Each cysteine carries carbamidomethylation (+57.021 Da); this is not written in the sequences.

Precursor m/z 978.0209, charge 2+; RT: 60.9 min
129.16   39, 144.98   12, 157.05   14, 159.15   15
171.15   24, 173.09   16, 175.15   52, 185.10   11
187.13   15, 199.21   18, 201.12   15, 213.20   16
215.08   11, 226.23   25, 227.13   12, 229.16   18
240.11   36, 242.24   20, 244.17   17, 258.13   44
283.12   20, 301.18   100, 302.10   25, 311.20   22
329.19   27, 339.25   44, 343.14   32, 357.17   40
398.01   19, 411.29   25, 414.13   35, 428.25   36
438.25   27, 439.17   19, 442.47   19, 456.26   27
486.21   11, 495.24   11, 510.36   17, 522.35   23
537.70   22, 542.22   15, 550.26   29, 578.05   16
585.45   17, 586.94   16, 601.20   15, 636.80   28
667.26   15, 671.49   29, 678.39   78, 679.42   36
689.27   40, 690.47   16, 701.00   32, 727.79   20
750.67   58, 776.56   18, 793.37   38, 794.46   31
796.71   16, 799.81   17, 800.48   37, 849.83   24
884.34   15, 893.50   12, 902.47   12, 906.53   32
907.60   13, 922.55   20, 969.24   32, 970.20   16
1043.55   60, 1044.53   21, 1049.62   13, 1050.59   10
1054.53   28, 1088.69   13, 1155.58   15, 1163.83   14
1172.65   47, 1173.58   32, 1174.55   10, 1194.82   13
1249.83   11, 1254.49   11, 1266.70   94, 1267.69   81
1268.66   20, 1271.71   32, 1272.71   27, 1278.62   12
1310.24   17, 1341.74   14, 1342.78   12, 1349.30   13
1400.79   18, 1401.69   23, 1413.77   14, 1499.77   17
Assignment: LGSVVVEVEHLDKGFNGR (very strong, 99%)
PTMs: none
Elemental formula: C86H139N25O27
Theoretical neutral mass: 1954.0272 Da
Mass error: +0.0 ppm
Backbone bonds with an ion: 13 of 17
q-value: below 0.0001
From protein: Energy-dependent translational throttle protein EttA (ettA, I7FI28)
Location: 316-333
Protein's organism: Mycolicibacterium smegmatis
Observed mass: 1954.027 Da
Residues whose order the peaks leave open: L1-G2, G14-G17
Fragment ions:
y6 678.39
y9 1043.55
y13++ 750.67
y1 175.15
y10 1172.65
b4-H2O 339.25
b3 258.13
b4 357.17
y7 793.37
b3-H2O 240.11
y6 13C 679.42
y8 906.53
y11 1271.71
y10 13C 1173.58
prec-H2O++ 969.24
y12++ 701.00
y5 550.26
b5 456.26
b5-H2O 438.25
y11 13C 1272.71
y3-NH3 or a4 329.19
b2 171.15
y9++ 522.35
y9 13C 1044.53
y12 1400.79
y13 1499.77
y10++ 586.94
y10-NH3 1155.58
y1-H2O 157.05
y8 13C 907.60
b10 1049.62
b10 13C 1050.59

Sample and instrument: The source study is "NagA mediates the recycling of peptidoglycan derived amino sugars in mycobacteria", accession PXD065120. The sample analysed here came from Mycolicibacterium smegmatis. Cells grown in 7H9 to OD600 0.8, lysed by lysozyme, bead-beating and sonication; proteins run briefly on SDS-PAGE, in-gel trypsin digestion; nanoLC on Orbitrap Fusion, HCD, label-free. Sample details: material: whole cells; medium: Middlebrook 7H9; time: mid-exponential phase (OD600 0.8); genotype: wild type. Cleaved with trypsin. These spectra were measured on Orbitrap Fusion. Fragment m/z values are accurate only to about 0.5.